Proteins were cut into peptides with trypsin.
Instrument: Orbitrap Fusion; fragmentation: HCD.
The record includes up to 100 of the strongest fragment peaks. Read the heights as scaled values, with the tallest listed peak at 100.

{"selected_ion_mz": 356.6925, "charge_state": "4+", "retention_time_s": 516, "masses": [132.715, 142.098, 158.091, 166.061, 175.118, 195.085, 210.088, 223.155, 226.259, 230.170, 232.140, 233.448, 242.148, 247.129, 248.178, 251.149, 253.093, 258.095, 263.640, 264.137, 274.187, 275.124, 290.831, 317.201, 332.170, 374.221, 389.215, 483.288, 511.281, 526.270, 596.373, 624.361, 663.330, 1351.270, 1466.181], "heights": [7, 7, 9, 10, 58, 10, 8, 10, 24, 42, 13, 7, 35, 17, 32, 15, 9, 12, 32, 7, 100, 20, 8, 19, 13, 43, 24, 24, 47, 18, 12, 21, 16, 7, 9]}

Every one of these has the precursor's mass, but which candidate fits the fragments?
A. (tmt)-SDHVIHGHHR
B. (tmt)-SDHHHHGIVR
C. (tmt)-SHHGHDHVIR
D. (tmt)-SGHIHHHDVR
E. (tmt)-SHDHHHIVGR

D.

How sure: 99%
Labelled peaks: {"274.187": "y2", "175.118": "y1", "511.281": "b3", "374.221": "b2", "230.170": "intact tag", "263.640": "y4++", "389.215": "y3", "483.288": "a3", "624.361": "b4", "275.124": "HH internal", "317.201": "b1", "526.270": "y4", "247.129": "HH-CO internal", "663.330": "y5", "251.149": "HI internal", "332.170": "y5++", "596.373": "a4", "223.155": "HI-CO internal", "158.091": "y1-NH3", "253.093": "HD internal"}